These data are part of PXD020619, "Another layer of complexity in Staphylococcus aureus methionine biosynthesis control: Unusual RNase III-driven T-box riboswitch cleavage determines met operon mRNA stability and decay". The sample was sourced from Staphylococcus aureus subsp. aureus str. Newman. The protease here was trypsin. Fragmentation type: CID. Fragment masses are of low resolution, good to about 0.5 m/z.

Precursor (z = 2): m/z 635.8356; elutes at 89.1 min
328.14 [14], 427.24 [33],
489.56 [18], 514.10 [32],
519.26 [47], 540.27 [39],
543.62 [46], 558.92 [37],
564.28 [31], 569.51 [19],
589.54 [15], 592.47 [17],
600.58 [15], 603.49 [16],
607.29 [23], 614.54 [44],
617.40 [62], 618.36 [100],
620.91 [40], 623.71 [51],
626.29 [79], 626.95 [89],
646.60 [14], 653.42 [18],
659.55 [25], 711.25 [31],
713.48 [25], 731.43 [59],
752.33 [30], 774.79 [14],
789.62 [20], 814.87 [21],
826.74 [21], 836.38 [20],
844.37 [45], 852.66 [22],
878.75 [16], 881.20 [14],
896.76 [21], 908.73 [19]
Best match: [+26.0157]-EGDVLLVENTR, fairly confident, 90%
Error: +0.1 ppm
Cleavages seen: 5 of 10
Protein's organism: Staphylococcus aureus
Measured neutral mass: 1269.657 Da
Stretches of unproven order: E1-D3, E8-R11
Matched peaks: 328.14 b3+, 427.24 b4+, 519.26 y4+, 540.27 b5+, 618.36 y5+, 626.95 p-H2O++, 653.42 b6+, 731.43 y6+, 752.33 b7+, 844.37 y7+